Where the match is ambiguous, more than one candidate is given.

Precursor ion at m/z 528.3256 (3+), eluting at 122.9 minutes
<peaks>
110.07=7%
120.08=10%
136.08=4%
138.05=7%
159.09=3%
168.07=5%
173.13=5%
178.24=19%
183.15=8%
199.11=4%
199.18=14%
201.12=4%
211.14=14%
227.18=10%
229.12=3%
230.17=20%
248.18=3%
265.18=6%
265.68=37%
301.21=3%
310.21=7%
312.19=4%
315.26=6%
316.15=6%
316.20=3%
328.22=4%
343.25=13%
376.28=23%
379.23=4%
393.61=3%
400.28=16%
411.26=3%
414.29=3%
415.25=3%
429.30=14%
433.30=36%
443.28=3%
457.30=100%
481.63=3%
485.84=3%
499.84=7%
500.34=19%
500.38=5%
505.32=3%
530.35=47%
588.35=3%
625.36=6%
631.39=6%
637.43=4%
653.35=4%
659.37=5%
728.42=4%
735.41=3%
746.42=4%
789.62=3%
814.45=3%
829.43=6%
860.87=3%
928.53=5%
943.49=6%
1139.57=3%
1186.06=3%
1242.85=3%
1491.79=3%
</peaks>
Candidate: ILTPLVSLDTPGK[+229.1629]
Conf.: near certain
Molecular formula: C70[13C]4H128N15[15N]O21 | Precursor mass error: +0.3 ppm | Explained intensity: 41% | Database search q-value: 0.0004 | Precursor neutral mass: 1581.955 Da
Fragment ions: 376.28 -> y1; 433.30 -> y2; 530.35 -> y3; 265.68 -> y3^2; 631.39 -> y4; 316.20 -> y4^2; 746.42 -> y5; 227.18 -> b2; 328.22 -> b3; 637.43 -> b6; 728.42 -> y5-H2O; 928.53 -> y7-H2O; 310.21 -> b3-H2O; 199.18 -> a2; 312.19 -> LTP internal; 316.15 -> SLD internal; 411.26 -> TPLV internal; 625.36 -> PLVSLD internal; 230.17 -> cleaved tag

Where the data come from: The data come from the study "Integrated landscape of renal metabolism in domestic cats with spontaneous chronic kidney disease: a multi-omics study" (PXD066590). The specimen is from Felis catus. The protease used was trypsin. Mass spectrometer used: Orbitrap Fusion Lumos.